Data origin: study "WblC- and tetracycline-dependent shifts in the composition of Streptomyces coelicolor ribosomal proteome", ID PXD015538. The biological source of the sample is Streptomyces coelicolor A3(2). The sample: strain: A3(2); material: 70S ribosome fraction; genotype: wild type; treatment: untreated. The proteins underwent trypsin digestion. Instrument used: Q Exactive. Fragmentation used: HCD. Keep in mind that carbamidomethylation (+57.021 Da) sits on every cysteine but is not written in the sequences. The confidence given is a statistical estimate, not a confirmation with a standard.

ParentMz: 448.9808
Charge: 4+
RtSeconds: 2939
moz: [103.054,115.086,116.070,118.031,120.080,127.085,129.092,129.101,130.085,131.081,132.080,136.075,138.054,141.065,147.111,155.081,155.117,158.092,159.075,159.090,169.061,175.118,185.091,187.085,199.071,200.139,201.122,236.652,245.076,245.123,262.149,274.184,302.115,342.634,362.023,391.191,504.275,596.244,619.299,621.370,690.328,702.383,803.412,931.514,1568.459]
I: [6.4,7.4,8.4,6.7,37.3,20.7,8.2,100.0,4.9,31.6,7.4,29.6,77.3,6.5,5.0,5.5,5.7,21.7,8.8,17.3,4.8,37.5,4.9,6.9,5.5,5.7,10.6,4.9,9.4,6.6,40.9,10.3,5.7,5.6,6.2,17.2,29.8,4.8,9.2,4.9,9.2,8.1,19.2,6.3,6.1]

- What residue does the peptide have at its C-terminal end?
  The residue is arginine (R).

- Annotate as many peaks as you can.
  175.12 = y1 | 262.15 = y2 | 391.19 = y3 | 504.28 = y4 | 619.30 = y5 | 690.33 = y6 | 803.41 = y7 | 931.51 = y8 | 158.09 = y1-17 | 245.12 = y2-17 | 155.08 = b2-64

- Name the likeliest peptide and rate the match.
    AM(+15.99)SADEIKKLADLESR	98%

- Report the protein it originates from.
  Large ribosomal subunit protein uL10 (rplJ, P41103), residues 114 to 129.

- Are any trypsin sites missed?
  It contains 2, located after K8 and K9.

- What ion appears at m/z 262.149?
  m/z 262.149 represents y2, namely the last 2 residues (SR), charge 1+.

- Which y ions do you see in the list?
  y1, y2, y3, y4, y5, y6, y7 and y8.